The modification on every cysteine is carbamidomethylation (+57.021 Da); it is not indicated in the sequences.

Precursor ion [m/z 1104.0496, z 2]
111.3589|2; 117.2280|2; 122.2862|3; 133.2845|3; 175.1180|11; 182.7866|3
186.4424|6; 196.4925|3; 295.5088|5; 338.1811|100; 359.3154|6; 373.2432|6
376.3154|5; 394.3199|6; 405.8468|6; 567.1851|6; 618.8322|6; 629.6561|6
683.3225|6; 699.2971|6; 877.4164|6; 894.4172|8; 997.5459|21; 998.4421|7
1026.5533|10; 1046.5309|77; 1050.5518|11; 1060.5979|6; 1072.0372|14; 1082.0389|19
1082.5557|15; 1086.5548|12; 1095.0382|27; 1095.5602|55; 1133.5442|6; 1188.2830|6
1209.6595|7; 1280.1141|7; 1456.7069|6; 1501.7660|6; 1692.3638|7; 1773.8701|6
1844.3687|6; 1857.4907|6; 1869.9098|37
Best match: DSRLAYYETTLNLTLDYR
Est. probability: 90%
Competing matches: none close
Calculated mass: 2206.0906 Da
Share of listed intensity explained: 45%
Bonds covered: 5 of 17
Ions assigned:
175.12 → y1
338.18 → y2
998.44 → b8
1046.53 → y17++
1095.04 → p-H2O++
1501.77 → y12
1869.91 → b16

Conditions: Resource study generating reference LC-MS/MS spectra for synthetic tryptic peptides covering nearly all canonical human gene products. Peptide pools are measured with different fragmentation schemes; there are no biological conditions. Experimental condition: run type: standard. Fragmented using HCD. The sample consists of synthetic peptides.